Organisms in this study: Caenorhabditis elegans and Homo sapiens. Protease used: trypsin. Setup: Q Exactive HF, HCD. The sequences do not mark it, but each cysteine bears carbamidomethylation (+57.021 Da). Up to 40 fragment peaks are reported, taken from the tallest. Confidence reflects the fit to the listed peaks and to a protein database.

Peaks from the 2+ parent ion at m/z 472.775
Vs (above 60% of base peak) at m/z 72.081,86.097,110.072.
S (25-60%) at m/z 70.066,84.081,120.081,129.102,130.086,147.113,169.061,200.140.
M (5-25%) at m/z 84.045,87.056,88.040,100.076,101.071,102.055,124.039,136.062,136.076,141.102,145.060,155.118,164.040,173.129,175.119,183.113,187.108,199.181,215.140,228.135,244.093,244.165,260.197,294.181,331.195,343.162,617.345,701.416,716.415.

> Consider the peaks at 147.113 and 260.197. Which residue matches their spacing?
A gap of 113.084 fits leucine or isoleucine (L/I), residue mass 113.084.

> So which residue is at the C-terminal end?
Lysine, i.e. K.

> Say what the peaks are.
72.081 is V immonium | 84.045 is E-H2O immonium | 84.081 is K-NH3 immonium | 86.097 is L/I immonium | 87.056 is N immonium | 102.055 is E immonium | 129.102 is y1-H2O+ | 130.086 is y1-NH3+ | 145.060 is b2+ | 147.113 is y1+ | 260.197 is y2+ | 343.162 is internal-VNE | 701.416 is y6+

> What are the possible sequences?
SGVNEVVLK (confidence 0.99)

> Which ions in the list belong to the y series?
y1, y2 and y6.

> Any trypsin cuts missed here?
Missed cleavages: none.